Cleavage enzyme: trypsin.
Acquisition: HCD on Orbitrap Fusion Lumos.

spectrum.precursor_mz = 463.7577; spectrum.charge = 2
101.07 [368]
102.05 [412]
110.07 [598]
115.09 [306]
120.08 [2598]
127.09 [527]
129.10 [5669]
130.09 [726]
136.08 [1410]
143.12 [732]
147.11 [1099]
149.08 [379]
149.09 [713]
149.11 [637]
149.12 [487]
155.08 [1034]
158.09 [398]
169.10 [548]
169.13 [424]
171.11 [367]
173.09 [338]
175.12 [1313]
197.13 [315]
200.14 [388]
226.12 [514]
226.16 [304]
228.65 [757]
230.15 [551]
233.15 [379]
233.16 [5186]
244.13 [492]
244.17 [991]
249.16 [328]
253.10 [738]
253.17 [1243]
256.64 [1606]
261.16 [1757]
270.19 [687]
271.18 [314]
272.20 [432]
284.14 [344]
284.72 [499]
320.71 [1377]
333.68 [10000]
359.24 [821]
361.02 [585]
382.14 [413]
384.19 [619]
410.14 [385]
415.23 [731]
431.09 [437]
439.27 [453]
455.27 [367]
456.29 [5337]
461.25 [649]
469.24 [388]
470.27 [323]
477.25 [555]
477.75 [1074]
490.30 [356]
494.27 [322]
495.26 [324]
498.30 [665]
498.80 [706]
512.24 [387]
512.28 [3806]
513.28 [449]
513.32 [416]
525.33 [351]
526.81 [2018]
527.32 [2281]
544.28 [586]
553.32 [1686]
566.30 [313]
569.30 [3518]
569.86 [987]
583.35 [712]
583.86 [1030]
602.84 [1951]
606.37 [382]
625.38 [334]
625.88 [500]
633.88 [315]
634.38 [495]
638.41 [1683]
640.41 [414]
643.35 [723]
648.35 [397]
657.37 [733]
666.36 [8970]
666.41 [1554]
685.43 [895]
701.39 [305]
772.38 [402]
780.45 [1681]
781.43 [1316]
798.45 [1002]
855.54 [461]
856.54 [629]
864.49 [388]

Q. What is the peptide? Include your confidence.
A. FIPGPPGNK
Certainty: 0.99

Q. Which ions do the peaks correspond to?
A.
mz,ion
333.68,y7 2+
666.36,b7
129.10,y1-H2O
233.16,a2
512.28,b5
569.30,y6
120.08,F immonium
261.16,b2
256.64,y5 2+
147.11,y1
415.23,b4
130.09,y1-NH3
244.13,y2-NH3
648.35,b7-H2O
495.26,y5-NH3
494.27,b5-H2O